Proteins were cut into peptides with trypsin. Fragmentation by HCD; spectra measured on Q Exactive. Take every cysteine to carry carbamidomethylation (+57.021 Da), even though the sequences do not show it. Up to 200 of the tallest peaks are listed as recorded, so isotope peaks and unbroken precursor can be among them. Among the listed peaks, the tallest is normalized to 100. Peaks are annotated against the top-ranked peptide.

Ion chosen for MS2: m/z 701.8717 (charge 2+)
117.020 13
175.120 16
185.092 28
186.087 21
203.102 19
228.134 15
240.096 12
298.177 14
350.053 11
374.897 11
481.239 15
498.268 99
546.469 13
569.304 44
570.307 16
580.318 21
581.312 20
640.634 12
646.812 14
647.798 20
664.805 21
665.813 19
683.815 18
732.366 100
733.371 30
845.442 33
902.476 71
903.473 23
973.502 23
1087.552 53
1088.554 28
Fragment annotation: y(1) +R (175.12), y(4) +PPE (498.27), y(5) +A (569.30), y(6) +Y (732.37), y(7) +I (845.44), y(8) +G (902.48), y(9) +A (973.50), y(10) +N (1087.55), b(2) +TT (203.10), y(4)-NH3 (481.24), b(2)-H2O (185.09), b(3)-H2O (298.18), internal-NA (186.09), internal-IN (228.13), y(5) isotope (570.31), y(6) isotope (733.37), y(8) isotope (903.47), y(10) isotope (1088.55)
Interpretation: TTINAGIYAPPER [99%]
Elemental formula: C62H99N17O20
Precursor error: +2.6 ppm
Matched intensity: 76%
Observed mass: 1401.729 Da
Stretches of unproven order: P10-E12